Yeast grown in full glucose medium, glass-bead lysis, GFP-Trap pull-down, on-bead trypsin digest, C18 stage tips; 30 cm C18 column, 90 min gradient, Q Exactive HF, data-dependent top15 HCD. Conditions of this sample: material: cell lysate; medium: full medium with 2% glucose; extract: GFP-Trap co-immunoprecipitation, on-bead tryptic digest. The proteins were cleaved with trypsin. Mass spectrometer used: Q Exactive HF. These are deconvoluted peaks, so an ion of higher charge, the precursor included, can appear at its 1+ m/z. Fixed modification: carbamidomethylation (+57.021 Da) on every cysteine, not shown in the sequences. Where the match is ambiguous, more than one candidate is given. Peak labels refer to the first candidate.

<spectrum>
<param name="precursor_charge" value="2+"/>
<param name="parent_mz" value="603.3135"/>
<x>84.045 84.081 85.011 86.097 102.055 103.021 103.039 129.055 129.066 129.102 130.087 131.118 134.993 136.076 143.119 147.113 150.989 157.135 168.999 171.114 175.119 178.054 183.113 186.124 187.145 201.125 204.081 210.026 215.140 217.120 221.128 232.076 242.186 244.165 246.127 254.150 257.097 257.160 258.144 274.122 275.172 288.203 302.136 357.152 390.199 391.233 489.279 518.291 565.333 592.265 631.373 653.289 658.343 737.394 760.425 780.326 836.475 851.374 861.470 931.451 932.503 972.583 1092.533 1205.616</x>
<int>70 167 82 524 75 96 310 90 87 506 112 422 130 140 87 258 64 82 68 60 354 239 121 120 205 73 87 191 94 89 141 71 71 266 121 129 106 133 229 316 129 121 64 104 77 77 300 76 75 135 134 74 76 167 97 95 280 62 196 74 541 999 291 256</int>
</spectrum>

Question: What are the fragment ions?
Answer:
147.11,y1
275.17,y2
390.20,y3
518.29,y4
631.37,y5
760.43,y6
861.47,y7
932.50,y8
1092.53,y9
274.12,b2
931.45,b8
129.10,y1-18
130.09,y1-17
257.16,y2-18
258.14,y2-17
246.13,a2
1205.62,precursor
302.14,int(ATE)
84.05,E-18 immonium
84.08,K-17 immonium
86.10,L/I immonium
102.06,E immonium

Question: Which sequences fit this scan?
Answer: LCATELKDQK (confidence 99%)

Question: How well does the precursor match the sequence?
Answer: The error is +0.2 ppm, given a calculated m/z of 603.3134.

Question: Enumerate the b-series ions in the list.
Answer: b2 and b8.

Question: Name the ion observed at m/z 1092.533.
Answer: m/z 1092.533 is y9: the last 9 residues (CATELKDQK), charge 1+.